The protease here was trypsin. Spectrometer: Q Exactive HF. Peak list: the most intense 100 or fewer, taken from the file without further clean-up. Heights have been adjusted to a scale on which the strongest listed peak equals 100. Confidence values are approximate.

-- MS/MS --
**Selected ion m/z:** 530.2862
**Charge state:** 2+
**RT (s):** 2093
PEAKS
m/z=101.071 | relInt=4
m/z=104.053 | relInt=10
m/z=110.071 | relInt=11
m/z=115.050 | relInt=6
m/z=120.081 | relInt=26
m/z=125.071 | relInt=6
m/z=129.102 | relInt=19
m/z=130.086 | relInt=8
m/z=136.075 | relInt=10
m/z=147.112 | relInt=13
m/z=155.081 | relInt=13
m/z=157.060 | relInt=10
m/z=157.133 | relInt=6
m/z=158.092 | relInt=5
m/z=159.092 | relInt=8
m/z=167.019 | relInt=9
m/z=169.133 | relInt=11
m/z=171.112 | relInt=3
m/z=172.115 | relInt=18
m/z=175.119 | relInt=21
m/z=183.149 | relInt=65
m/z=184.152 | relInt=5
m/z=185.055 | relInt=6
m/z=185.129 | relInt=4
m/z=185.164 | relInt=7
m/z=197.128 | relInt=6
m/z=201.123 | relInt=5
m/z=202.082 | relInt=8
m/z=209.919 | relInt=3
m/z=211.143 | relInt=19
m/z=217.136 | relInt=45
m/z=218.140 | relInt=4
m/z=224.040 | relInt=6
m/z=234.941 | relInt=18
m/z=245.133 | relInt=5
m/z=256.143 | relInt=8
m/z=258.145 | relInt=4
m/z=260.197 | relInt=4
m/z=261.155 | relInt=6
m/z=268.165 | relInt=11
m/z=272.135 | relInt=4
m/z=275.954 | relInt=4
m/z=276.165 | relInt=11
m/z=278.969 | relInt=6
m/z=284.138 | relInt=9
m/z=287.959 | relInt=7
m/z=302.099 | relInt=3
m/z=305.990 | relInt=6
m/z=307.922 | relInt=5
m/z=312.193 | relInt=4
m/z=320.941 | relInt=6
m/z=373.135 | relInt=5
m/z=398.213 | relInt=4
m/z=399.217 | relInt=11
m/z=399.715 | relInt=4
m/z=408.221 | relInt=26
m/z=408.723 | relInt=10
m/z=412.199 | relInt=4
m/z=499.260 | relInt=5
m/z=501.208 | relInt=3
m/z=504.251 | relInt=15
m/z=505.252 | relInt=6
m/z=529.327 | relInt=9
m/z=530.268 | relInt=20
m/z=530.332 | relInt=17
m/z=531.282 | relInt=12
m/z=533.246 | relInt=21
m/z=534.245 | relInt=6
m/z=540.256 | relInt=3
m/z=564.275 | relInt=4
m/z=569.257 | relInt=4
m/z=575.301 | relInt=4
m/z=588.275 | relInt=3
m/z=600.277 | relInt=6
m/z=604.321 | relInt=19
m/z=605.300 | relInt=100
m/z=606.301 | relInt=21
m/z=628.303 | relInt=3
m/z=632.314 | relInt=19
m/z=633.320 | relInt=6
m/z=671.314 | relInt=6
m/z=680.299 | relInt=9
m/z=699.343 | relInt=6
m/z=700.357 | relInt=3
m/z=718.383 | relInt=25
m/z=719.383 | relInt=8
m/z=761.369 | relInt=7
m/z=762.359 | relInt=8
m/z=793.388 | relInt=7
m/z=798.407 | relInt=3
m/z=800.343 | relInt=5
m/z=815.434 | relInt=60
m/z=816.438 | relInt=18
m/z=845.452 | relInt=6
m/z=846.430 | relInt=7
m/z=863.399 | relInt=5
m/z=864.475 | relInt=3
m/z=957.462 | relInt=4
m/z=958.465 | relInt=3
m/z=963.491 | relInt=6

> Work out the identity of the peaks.
175.119: y1 | 504.251: y4 | 605.300: y5 | 718.383: y6 | 815.434: y7 | 408.221: y7(2+) | 245.133: b2 | 158.092: y1-17 | 272.135: y2-17 | 588.275: y5-17 | 798.407: y7-17 | 399.217: y7-18(2+) | 217.136: a2 | 312.193: int(PIT) | 101.071: immonium Q | 104.053: immonium M | 218.140: a2 13C | 399.715: y7-18(2+) 13C | 408.723: y7(2+) 13C | 505.252: y4 13C | 606.301: y5 13C | 719.383: y6 13C | 816.438: y7 13C

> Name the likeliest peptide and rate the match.
MLPITSQNR
Chance of being right: 0.99
Looks chimeric with: SNPWQQFAETHNK, 3+, precursor 529.58. Ions: 147.112: y1 | 202.082: b2 | 261.155: y2 | 398.213: y3 | 499.260: y4 | 628.303: y5 | 699.343: y6